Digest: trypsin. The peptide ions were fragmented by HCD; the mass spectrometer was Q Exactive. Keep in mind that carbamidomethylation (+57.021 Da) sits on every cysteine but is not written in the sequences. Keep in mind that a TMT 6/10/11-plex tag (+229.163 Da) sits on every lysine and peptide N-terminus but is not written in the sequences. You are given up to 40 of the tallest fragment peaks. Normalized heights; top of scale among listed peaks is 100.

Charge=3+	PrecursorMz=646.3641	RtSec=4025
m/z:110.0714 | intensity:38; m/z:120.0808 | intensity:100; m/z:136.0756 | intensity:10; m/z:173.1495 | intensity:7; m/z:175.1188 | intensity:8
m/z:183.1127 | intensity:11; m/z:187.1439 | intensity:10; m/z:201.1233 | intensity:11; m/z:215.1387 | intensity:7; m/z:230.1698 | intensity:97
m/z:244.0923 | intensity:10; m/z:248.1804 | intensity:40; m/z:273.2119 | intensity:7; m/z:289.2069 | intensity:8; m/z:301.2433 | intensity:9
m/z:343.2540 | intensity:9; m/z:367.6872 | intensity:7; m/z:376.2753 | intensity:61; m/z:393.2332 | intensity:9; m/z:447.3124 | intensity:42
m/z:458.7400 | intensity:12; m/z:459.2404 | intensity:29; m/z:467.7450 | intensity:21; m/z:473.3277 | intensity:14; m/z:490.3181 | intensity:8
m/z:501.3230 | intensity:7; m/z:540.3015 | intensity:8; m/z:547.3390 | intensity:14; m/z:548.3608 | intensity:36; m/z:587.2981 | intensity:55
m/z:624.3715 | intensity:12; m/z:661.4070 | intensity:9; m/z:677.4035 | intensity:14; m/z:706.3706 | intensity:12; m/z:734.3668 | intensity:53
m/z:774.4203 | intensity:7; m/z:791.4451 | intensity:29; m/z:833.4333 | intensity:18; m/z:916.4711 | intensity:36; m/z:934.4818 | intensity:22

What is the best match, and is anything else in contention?
NDQFVTLVNETAK
Match probability: 99%
Other contenders: n/a

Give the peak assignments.
376.2753 = y1 | 447.3124 = y2 | 548.3608 = y3 | 677.4035 = y4 | 791.4451 = y5 | 459.2404 = b2 | 587.2981 = b3 | 734.3668 = b4 | 833.4333 = b5 | 934.4818 = b6 | 774.4203 = y5-NH3 | 916.4711 = b6-H2O | 706.3706 = a4 | 183.1127 = internal VT-H2O | 187.1439 = internal TL-CO | 201.1233 = internal VT | 215.1387 = internal TL | 244.0923 = internal DQ | 120.0808 = imm(F) | 230.1698 = whole tag

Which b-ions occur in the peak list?
b2, b3, b4, b5 and b6.

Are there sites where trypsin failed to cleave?
No missed sites.

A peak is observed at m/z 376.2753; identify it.
The peak at m/z 376.2753 belongs to y1, i.e. the last residue (K), charge 1+.